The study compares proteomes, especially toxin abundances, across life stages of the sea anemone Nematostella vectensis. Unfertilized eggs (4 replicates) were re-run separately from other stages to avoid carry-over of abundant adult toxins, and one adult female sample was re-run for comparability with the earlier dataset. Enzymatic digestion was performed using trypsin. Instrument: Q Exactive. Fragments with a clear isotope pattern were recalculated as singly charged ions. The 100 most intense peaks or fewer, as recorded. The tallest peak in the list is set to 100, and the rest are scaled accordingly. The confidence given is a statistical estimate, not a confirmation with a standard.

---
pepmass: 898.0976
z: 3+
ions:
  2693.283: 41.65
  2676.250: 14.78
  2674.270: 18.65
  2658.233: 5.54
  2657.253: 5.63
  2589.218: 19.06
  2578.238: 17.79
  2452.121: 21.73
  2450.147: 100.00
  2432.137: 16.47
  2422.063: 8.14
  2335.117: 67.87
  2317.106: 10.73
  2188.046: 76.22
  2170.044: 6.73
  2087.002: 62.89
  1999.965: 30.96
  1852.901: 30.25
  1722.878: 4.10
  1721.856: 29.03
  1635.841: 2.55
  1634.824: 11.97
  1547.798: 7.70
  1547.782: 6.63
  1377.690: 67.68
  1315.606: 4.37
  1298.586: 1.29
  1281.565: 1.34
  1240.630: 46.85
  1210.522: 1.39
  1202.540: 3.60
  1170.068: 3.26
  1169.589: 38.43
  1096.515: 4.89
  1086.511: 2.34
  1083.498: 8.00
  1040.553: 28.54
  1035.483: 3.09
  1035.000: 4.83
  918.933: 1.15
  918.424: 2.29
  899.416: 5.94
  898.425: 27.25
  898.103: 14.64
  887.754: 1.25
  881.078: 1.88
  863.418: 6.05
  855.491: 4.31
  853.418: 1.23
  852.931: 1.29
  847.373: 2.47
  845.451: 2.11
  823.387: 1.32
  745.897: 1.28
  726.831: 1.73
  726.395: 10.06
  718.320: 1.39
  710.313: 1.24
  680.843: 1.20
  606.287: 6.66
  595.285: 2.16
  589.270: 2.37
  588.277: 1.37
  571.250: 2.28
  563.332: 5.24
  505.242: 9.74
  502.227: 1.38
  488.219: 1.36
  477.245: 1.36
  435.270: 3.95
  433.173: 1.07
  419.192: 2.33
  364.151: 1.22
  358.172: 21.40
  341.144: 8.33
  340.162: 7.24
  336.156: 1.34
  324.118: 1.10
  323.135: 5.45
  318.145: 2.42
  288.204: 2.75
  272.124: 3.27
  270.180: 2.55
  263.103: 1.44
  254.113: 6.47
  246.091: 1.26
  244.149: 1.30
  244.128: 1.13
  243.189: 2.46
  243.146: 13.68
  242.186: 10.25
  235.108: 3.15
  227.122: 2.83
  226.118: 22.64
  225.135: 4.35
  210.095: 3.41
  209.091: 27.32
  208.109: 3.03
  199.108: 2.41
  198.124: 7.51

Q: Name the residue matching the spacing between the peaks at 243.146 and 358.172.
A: The gap amounts to 115.026; the matching residue is aspartate (D) at residue mass 115.027.

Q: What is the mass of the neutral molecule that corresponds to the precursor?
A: Neutral mass = 3 × (m/z − 1.00728) = 2691.271 Da.

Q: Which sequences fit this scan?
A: NKDFTSFMSSGIHAEGEKYQFLR
Reliability: 0.99

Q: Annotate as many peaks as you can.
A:
mz,ion
225.135,b2-H2O+
226.118,b2-NH3+
227.122,b2-NH3+ iso1
235.108,int SF
243.146,b2+
244.128,int KD
244.149,b2+ iso1
263.103,int DF
288.204,y2+
318.145,int FTS-H2O
336.156,int FTS
340.162,b3-H2O+
341.144,b3-NH3+
358.172,b3+
364.151,int DFT
435.270,y3+
477.245,a4+
488.219,b4-NH3+
505.242,b4+
563.332,y4+
588.277,b5-H2O+
606.287,b5+
680.843,y11-NH3++
718.320,b13-NH3++
726.395,y5+
726.831,b13++
745.897,y12++
898.103,precursor+++
1035.000,y18-H2O++
1035.483,y18-NH3++
1040.553,y8+
1169.589,y9+
1240.630,y10+
1298.586,b12-NH3+
1315.606,b12+
1377.690,y11+
1547.798,y13+
1634.824,y14+
1635.841,y14+ iso1
1721.856,y15+
1852.901,y16+
1999.965,y17+
2087.002,y18+
2170.044,y19-H2O+
2188.046,y19+
2317.106,y20-H2O+
2335.117,y20+
2432.137,y21-H2O+
2450.147,y21+
2578.238,y22+

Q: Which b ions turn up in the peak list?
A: b2, b3, b4, b5, b12 and b13.

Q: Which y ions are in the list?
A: y2, y3, y4, y5, y8, y9, y10, y11, y12, y13, y14, y15, y16, y17, y18, y19, y20, y21 and y22.